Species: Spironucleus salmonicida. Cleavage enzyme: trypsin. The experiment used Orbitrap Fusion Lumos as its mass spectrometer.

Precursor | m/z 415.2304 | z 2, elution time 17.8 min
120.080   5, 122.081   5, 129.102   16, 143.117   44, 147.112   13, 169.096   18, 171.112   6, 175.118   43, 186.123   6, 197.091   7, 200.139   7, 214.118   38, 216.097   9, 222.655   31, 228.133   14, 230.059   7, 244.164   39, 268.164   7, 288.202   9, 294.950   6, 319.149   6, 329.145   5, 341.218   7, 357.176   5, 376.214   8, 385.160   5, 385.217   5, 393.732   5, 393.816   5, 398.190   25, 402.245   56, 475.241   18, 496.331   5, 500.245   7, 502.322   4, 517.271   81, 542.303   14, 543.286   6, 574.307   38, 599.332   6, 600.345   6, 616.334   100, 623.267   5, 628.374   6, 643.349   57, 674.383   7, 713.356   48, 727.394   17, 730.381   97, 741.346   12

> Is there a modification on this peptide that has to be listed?
No, none to report.

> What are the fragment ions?
175.118 = y1; 186.123 = a2; 197.091 = b2-NH3; 200.139 = int(NI-CO); 214.118 = b2; 228.133 = int(NI); 288.202 = y2; 329.145 = int(NVD); 385.217 = y3-NH3; 402.245 = y3; 500.245 = y4-NH3; 517.271 = y4; 616.334 = y5; 713.356 = y6-NH3; 730.381 = y6

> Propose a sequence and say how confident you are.
VNVDNIR [near certain]

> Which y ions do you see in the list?
y1, y2, y3, y4, y5 and y6.

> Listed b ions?
b2.

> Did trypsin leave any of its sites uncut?
Count: 0.